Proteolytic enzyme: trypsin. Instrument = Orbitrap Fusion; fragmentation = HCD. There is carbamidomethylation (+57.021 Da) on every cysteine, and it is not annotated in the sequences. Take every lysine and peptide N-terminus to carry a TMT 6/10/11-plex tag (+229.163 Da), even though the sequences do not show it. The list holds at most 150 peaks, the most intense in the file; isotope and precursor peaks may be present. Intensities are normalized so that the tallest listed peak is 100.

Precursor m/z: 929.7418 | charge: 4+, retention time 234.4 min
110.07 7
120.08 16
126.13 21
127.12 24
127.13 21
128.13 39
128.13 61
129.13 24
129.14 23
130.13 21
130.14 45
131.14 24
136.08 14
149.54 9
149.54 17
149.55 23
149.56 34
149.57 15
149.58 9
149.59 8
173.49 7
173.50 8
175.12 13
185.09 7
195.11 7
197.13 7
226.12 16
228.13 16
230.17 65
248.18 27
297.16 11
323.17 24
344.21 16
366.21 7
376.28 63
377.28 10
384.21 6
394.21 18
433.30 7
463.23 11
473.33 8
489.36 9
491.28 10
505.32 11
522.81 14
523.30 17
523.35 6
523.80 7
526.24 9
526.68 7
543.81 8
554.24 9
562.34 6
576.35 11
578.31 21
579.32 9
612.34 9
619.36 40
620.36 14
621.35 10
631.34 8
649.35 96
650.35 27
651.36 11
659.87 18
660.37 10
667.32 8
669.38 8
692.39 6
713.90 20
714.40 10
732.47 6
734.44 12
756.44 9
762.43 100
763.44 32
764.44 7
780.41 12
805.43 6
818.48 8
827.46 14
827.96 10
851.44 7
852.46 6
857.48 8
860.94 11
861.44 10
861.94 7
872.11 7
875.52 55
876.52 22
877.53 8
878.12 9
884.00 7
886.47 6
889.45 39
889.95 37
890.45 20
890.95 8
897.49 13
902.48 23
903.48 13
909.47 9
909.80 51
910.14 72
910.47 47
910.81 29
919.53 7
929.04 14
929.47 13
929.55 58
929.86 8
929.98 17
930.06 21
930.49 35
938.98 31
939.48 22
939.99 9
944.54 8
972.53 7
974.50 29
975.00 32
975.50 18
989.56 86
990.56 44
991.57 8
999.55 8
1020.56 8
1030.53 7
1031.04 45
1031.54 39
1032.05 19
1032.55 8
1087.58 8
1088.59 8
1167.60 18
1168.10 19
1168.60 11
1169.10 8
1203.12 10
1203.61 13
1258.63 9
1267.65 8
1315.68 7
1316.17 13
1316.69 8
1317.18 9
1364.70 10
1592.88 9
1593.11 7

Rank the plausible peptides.
#1 NFSAIINPPQACILAVGASEDRLFPADNEK - confident

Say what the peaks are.
120.08 Imm-F, 126.13 tag reporter, 127.12 tag reporter, 127.13 tag reporter, 128.13 tag reporter, 128.13 tag reporter, 129.13 tag reporter, 129.14 tag reporter, 130.13 tag reporter, 130.14 tag reporter, 131.14 tag reporter, 195.11 int(PP), 226.12 int(PQ), 228.13 int(IN), 230.17 intact tag, 297.16 int(PQA), 323.17 int(PPQ), 344.21 b1, 376.28 y1, 377.28 y1 iso1, 394.21 y5-H2O++, 491.28 b2, 505.32 y2, 554.24 int(PPQAC), 578.31 b3, 579.32 b3 iso1, 619.36 y3, 620.36 y3 iso1, 621.35 a4, 631.34 b4-H2O, 649.35 b4, 650.35 b4 iso1, 651.36 b4 iso2, 659.87 y9++, 660.37 y9++ iso1, 667.32 int(PPQACI), 734.44 a5, 762.43 b5, 763.44 b5 iso1, 764.44 b5 iso2, 805.43 y5, 860.94 y13++, 861.44 y13++ iso1, 861.94 y13++ iso2, 875.52 b6, 876.52 b6 iso1, 889.45 y14++, 889.95 y14++ iso1, 890.45 y14++ iso2, 902.48 y6, 903.48 y6 iso1, 909.80 y23+++, 910.14 y23+++ iso1, 910.47 y23+++ iso2, 910.81 y23+++ iso3, 938.98 y15++, 939.48 y15++ iso1, 939.99 y15++ iso2, 972.53 b7-NH3, 974.50 y16++, 975.00 y16++ iso1, 975.50 y16++ iso2, 989.56 b7, 990.56 b7 iso1, 991.57 b7 iso2, 1031.04 y17++, 1031.54 y17++ iso1, 1032.05 y17++ iso2, 1032.55 y17++ iso3, 1087.58 y18++, 1167.60 y19++, 1168.10 y19++ iso1, 1168.60 y19++ iso2, 1169.10 y19++ iso3, 1203.12 y20++, 1203.61 y20++ iso1, 1258.63 y21-NH3++, 1315.68 y22++, 1316.17 y22++ iso1

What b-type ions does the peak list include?
b1, b2, b3, b4, b5, b6 and b7.

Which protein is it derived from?
Acetyltransferase component of pyruvate dehydrogenase complex (A0A8D2A4H4), residues 596 to 625 (not unique: other genes encoding it, 22).